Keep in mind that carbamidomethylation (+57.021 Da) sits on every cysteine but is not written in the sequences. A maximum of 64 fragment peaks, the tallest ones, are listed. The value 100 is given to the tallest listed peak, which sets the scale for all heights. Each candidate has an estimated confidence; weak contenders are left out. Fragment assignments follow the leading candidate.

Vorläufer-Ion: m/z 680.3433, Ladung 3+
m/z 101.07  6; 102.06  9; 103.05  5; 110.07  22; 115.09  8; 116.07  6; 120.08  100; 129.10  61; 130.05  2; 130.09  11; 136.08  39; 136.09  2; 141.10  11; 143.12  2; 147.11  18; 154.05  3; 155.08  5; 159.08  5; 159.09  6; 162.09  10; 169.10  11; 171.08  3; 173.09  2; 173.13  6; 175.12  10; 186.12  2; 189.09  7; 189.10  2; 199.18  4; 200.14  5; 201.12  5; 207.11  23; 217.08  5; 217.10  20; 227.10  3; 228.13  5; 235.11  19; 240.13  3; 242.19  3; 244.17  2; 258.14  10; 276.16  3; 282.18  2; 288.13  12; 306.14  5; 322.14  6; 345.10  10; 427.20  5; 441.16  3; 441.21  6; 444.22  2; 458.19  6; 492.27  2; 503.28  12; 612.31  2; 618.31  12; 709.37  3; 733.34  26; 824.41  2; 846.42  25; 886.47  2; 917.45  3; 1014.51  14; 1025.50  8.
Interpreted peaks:
imm. E 102.06
imm. F 120.08
y1-H2O 129.10
y1-NH3 130.09
imm. Y 136.08
int PA-CO 141.10
y1 147.11
int SA 159.08
int PA 169.10
int NL-CO 200.14
a2 207.11
b2-H2O 217.10
int NL 228.13
b2 235.11
int IK 242.19
y2-H2O 258.14
y2 276.16
int PAL 282.18
b3-H2O 288.13
b3 306.14
int SAY 322.14
int N[Deamidated]DN 345.10
int KNSN 444.22
int LN[Deamidated]DN 458.19
y4 503.28
y5 618.31
y6 733.34
y7 846.42
y8 917.45
y9 1014.51
b9 1025.50
Ranking:
* FSAYIKNSNPALN[Deamidated]DNLEK (confidence 99%)
Chemical formula: C90H139N23O31
Precursor mass error: +3.6 ppm
Cleavages seen: 10 of 17
Source protein: Chloride intracellular channel protein 1 (CLIC1, O00299)
Organism: Homo sapiens
Residues whose order the peaks leave open: F1-S2, Y4-N9, N15-L16

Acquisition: The sample is from Homo sapiens. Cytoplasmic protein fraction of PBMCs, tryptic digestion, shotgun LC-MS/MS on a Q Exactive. The sample: material: peripheral blood mononuclear cells; treatment: inflammatory stimulation; extract: cytoplasmic protein fraction; method: Q Exactive, shotgun LC-MS/MS. The proteins were cleaved with trypsin. For these spectra the fragmentation method was HCD.